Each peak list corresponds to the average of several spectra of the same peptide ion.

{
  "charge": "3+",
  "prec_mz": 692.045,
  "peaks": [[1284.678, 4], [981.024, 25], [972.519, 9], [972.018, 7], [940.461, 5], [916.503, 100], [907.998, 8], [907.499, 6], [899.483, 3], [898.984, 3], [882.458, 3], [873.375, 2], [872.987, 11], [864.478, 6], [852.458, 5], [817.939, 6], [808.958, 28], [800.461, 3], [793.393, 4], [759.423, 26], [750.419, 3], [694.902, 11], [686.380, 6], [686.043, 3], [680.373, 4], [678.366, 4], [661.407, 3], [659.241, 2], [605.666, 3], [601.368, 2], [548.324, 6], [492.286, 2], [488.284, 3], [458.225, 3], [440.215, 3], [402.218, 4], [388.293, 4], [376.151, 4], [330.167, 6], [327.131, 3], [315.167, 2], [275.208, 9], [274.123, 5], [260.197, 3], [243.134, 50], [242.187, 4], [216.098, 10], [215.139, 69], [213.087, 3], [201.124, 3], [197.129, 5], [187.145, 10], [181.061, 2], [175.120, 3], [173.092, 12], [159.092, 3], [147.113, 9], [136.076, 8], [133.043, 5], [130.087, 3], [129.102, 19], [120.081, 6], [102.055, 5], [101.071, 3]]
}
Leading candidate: LESQVESLREELIC(cam)LKK (prob. 99%)
Chemical formula: C89H156N24O30S
Monoisotopic mass: 2073.1140 Da
Protein's organism: Homo sapiens
Identified fragments: 101.071 -> imm(Q); 102.055 -> imm(E); 129.102 -> y1-H2O; 130.087 -> y1-NH3; 133.043 -> imm(C(cam)); 147.113 -> y1; 201.124 -> internal SL; 215.139 -> a2; 216.098 -> internal SQ; 242.187 -> internal LK; 243.134 -> b2; 274.123 -> internal IC(cam); 275.208 -> y2; 315.167 -> internal SQV; 330.167 -> b3; 388.293 -> y3; 402.218 -> internal C(cam)LK; 440.215 -> b4-H2O; 458.225 -> b4; 548.324 -> y4; 661.407 -> y5; 686.043 -> precursor-H2O+++; 686.380 -> precursor-H2O+++ 13C; 694.902 -> y11++; 750.419 -> y12-H2O++; 759.423 -> y12++; 808.958 -> y13++; 864.478 -> y14-NH3++; 872.987 -> y14++; 907.499 -> y15-H2O++; 907.998 -> y15-NH3++; 916.503 -> y15++; 972.018 -> y16-H2O++; 972.519 -> y16-NH3++; 981.024 -> y16++

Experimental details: This one is from Homo sapiens. Ions fragmented via HCD.